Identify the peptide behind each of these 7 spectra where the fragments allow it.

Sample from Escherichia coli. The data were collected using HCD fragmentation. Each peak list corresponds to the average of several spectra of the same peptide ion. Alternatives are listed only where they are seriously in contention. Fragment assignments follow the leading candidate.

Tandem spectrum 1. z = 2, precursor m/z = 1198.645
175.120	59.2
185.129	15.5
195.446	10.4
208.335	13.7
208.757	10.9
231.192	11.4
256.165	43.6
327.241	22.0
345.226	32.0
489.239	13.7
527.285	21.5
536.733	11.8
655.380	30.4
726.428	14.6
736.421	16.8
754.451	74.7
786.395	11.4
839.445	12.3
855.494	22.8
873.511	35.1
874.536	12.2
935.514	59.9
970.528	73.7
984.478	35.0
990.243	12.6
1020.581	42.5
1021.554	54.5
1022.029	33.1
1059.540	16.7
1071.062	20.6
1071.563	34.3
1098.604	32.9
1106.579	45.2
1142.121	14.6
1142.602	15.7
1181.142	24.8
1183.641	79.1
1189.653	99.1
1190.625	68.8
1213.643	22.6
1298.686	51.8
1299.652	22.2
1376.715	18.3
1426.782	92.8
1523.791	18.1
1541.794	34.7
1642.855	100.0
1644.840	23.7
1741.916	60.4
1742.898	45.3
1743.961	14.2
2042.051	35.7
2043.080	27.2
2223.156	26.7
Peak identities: y1 175.120; y3 345.226; y9 873.511; y10 1020.581; y11 1183.641; y12 1298.686; y13 1426.782; y14 1541.794; y15 1642.855; y16 1741.916; y17^2 935.514; y19 2042.051; y19^2 1021.554; y20^2 1071.062; y21^2 1106.579; y22^2 1142.121; b2 185.129; b3 256.165; b6 527.285; b7 655.380; b8 754.451; b9 855.494; b10 970.528; b11 1098.604; b12 1213.643; b13 1376.715; b14 1523.791; b8-H2O 736.421; parent-H2O^2 1189.653; y20^2 M+1 1071.563; y16 M+1 1742.898; y19 M+1 2043.080
Likeliest peptide: LAAVGDKVTDKDYFGTSLGIAVR [very high]

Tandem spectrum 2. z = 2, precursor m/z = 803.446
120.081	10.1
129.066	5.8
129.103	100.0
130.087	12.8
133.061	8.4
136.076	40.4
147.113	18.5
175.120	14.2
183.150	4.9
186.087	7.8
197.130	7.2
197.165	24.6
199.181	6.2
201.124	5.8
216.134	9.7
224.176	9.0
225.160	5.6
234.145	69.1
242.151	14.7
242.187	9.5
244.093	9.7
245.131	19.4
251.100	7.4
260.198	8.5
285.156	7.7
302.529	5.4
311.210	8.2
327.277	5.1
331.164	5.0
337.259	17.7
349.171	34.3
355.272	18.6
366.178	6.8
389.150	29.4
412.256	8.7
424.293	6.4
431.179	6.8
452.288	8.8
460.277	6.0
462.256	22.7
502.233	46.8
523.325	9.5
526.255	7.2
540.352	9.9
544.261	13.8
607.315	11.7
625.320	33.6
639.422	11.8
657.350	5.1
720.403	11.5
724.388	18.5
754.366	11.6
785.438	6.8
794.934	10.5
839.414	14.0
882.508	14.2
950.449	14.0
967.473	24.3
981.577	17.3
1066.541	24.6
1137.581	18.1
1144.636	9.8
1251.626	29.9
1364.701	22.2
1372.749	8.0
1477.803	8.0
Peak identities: y1 147.113; y2 234.145; y3 349.171; y4 462.256; y5 625.320; y6 724.388; y7 839.414; y8 967.473; y9 1066.541; y10 1137.581; y11 1251.626; y12 1364.701; y13 1477.803; b2 242.187; b3 355.272; b5 540.352; b6 639.422; b8 882.508; b9 981.577; b10 1144.636; b12 1372.749; y1-H2O 129.103; y1-NH3 130.087; y2-H2O 216.134; y3-H2O 331.164; y5-H2O 607.315; y8-NH3 950.449; b2-H2O 224.176; b2-NH3 225.160; b3-H2O 337.259; b4-NH3 452.288; b5-NH3 523.325; a3 327.277; parent-NH3^2 794.934; internal NA 186.087; internal QD 244.093; internal NAV 285.156; internal LINA 412.256; imm. Y 136.076
Likeliest peptide: KLINAVQDVYLDSK [very high]

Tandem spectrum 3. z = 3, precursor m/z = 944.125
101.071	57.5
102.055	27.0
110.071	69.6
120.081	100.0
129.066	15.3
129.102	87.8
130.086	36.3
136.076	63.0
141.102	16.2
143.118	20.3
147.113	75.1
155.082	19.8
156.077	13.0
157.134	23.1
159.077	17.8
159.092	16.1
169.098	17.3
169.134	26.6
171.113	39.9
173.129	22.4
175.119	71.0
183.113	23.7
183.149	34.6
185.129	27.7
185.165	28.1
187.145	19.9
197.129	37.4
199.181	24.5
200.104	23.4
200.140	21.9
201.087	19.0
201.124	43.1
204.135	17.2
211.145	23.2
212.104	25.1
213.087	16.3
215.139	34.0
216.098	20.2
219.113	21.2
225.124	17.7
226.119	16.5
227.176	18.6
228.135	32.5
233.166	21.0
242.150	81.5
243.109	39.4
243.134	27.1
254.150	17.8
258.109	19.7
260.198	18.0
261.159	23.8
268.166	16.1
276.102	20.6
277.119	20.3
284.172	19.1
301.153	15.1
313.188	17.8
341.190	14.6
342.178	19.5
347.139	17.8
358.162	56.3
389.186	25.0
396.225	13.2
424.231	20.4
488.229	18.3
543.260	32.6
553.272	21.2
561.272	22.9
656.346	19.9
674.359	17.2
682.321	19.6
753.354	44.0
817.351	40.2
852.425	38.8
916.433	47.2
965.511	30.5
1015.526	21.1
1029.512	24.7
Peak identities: y1 147.113; y2 284.172; y3 341.190; y4 488.229; y7 817.351; y9 1029.512; b2 171.113; b3 242.150; b4 389.186; b6 561.272; b7 674.359; y1-H2O 129.102; y1-NH3 130.086; y4-CH4SO 424.231; y5-CH4SO 553.272; y6-CH4SO 682.321; y7-CH4SO 753.354; y8-CH4SO 852.425; y9-CH4SO 965.511; b5-CH4SO 396.225; b6-H2O 543.260; b7-H2O 656.346; a2 143.118; internal GAM[Oxidation] 276.102; internal TAQ 301.153; internal AQL 313.188; internal GAM[Oxidation]A 347.139; imm. Q 101.071; imm. E 102.055; imm. H 110.071
Likeliest peptide: LGAM[Oxidation]ATIN[Deamidated]QVIDQETAQLVAEEM[Oxidation]GHK [high]

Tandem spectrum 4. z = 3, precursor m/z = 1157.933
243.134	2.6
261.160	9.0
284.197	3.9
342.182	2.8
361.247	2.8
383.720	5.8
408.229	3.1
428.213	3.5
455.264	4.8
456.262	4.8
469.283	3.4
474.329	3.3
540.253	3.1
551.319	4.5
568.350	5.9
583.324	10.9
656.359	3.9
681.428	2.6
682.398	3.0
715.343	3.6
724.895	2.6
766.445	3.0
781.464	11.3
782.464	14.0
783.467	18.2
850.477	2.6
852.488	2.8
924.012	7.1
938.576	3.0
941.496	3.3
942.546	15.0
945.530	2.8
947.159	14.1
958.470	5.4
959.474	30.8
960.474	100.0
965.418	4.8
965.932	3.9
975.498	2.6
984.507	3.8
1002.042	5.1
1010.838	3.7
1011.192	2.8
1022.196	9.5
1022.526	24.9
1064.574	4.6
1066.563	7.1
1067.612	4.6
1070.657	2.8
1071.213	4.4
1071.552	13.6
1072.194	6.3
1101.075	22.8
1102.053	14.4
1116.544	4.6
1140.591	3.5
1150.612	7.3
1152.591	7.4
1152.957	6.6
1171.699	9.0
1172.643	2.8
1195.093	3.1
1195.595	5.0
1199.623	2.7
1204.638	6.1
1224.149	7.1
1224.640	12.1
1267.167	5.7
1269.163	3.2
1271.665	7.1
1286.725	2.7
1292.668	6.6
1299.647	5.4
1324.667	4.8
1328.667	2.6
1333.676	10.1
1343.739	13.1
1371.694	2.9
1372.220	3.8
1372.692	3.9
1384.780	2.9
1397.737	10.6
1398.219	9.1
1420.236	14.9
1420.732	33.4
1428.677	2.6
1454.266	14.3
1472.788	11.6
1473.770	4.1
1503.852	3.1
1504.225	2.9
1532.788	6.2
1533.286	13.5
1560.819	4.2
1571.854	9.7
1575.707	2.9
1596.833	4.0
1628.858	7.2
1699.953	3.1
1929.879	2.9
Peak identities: y4 456.262; y7 766.445; y7^2 383.720; y20^2 1101.075; y21^2 1150.612; y22^2 1224.149; y23^2 1292.668; y25^2 1371.694; y26^2 1420.236; y28^2 1532.788; y28^3 1022.196; y29^3 1071.213; b2 261.160; b3 408.229; b11 1271.665; y3-NH3 342.182; y9-NH3 975.498; b29-H2O^2 1596.833; y28^3 M+1 1022.526; y29^3 M+1 1071.552; y22^2 M+1 1224.640; y26^2 M+1 1420.732; y28^2 M+1 1533.286
Likeliest peptide: LFFPQPGTHFVPPTVTEEGIVWPEGPRPPSR [high]

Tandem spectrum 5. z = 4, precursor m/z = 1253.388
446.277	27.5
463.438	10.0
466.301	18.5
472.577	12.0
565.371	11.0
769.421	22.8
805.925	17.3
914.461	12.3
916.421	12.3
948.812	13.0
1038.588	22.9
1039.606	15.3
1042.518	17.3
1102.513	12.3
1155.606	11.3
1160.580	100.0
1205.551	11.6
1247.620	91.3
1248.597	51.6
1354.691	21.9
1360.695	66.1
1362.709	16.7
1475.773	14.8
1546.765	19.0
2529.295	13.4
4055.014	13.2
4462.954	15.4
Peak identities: y3 446.277; y10 1160.580; y11 1247.620; y12 1360.695; y14 1546.765; b5 466.301; b6 565.371; b10 1038.588; b31^2 1475.773; b10 M+1 1039.606
Likeliest peptide: LGVPVVC[Carbamidomethyl]TVIGEGGSGGALAIGVGDKVN[Deamidated]MLQYSTYSVISPEGC[Carbamidomethyl]ASILWK [low]

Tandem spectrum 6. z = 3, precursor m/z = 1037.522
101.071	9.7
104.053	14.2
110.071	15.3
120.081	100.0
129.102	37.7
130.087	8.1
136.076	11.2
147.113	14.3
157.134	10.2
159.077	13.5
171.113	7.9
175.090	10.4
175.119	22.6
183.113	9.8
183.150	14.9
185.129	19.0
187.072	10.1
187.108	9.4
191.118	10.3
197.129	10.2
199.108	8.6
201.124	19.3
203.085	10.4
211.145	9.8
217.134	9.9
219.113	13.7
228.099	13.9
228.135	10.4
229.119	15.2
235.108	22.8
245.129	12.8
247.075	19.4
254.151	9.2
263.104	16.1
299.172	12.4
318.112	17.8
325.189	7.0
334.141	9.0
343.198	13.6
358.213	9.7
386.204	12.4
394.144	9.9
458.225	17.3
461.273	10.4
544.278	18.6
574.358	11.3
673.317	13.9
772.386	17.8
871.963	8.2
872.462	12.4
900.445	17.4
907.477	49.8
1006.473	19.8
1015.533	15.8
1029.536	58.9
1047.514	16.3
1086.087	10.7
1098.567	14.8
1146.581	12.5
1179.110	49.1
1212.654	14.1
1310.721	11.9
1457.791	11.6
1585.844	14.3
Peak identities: b3 343.198; b4 458.225; b6 673.317; b7 772.386; b8 900.445; b9 1047.514; b10 1146.581; b15^2 871.963; b16^2 907.477; b18^2 1029.536; b19^2 1086.087; b21^2 1179.110; y2-H2O 159.077; b2-NH3 211.145; b3-H2O 325.189; internal LA-CO 157.134; internal AM-CO 175.090; internal TV-H2O 183.113; internal LA 185.129; internal AD 187.072; internal FA-CO 191.118; internal TV 201.124; internal AM 203.085; internal PF-CO 217.134; internal FA 219.113; internal VQ 228.135; internal DL 229.119; internal DF-CO 235.108; internal PF 245.129; internal MD 247.075; internal DF 263.104; internal AMD 318.112; internal DFA 334.141; internal PFL 358.213; internal MDF 394.144; internal FVLT 461.273; internal PFLAD 544.278; imm. Q 101.071; imm. M 104.053; imm. F 120.081; b15^2 M+1 872.462
Likeliest peptide: KVDDNTVQFVLTRPEAPFLADLAMDFAS [high]

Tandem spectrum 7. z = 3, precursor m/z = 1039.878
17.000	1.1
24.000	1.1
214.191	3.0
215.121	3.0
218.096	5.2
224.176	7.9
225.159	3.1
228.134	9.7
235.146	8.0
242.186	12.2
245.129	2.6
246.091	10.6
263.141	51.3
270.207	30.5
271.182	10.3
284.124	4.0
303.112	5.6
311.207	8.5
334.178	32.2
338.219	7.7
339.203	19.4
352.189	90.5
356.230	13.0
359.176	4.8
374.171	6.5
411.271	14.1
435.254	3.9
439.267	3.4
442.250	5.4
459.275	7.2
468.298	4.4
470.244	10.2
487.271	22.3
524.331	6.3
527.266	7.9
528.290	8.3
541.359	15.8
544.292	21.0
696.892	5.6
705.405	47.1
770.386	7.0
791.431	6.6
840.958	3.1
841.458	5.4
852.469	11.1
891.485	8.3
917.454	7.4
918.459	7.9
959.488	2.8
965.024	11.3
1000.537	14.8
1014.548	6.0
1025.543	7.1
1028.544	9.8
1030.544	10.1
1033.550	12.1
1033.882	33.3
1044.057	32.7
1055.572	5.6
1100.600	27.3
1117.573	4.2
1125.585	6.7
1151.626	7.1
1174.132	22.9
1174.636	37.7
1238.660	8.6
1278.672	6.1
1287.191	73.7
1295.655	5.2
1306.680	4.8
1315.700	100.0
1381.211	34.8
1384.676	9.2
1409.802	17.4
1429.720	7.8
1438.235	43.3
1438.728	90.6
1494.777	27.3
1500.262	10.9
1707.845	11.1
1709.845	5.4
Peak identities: y4 541.359; y4^2 271.182; y8^2 435.254; y9 1055.572; y9^2 528.290; y12 1409.802; y12^2 705.405; y14^2 791.431; y15^2 840.958; y16^2 891.485; y17^2 965.024; y18^2 1000.537; y19^2 1044.057; y20^2 1100.600; y21^2 1174.132; y22^2 1238.660; y23^2 1287.191; y24^2 1315.700; y25^2 1381.211; y26^2 1438.728; y26^3 959.488; b2 242.186; y4-NH3 524.331; y8-NH3 852.469; y10-NH3 1151.626; y12-NH3^2 696.892; y23-NH3^2 1278.672; y24-H2O^2 1306.680; y26-H2O^2 1429.720; b2-H2O 224.176; b2-NH3 225.159; b3-H2O 339.203; b4-H2O 470.244; b5-H2O 527.266; a2 214.191; parent-H2O^3 1033.882; internal GPE 284.124; internal PEF 374.171; y15^2 M+1 841.458; y21^2 M+1 1174.636
Likeliest peptide: KLN[Deamidated]MGPEFLSAFTVGDQLLWGAAEPLRR [very high]